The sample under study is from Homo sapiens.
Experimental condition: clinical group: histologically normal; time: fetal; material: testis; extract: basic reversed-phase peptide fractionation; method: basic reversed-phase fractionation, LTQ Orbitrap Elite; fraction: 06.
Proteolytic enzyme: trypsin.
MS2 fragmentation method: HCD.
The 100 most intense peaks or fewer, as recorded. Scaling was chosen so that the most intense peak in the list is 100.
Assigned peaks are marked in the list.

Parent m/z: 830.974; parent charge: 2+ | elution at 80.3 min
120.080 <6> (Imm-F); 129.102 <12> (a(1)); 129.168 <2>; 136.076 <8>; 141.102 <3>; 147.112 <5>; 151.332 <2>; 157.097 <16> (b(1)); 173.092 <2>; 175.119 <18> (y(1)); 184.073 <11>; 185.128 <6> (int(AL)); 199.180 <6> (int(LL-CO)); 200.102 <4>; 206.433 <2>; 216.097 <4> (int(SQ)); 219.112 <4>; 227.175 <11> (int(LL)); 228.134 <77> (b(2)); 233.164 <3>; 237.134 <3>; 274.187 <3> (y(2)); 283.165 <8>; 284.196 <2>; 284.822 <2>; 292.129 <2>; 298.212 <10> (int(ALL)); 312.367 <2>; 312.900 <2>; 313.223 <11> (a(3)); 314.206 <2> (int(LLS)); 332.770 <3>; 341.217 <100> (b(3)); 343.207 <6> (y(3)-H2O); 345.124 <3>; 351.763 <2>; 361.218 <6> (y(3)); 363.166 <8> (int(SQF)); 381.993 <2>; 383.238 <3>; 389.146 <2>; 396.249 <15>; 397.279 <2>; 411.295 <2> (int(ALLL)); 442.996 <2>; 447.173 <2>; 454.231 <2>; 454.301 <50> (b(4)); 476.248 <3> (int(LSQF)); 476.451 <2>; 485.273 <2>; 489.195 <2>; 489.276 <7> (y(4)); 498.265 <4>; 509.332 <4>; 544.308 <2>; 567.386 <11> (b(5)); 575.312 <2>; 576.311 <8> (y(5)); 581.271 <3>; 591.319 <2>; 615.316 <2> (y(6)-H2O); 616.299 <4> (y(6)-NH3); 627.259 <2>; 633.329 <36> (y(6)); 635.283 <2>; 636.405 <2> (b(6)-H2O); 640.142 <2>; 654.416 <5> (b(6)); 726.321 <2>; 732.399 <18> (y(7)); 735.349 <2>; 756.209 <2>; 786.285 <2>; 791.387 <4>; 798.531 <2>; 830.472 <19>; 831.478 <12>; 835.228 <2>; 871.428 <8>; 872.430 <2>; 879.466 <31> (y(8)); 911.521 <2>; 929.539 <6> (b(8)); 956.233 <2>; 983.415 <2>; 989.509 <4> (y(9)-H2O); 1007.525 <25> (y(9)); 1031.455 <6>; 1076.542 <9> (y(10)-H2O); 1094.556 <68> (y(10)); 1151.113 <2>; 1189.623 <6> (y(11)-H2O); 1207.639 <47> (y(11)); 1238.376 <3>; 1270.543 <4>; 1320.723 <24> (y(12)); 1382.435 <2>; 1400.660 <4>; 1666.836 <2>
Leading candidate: (+43.01)-LALLLSQFVGSQSVR
Confidence: very high, 99%
Other possibilities: -
Modified residues: carbamylation on the N-terminus
Elemental formula: C74H125N21O22
Backbone bonds with an ion: 14 of 14
From protein: Nuclear pore complex protein Nup98-Nup96 (NUP98, P52948)
Observed mass: 1659.933 Da
Residues whose order the peaks leave open: none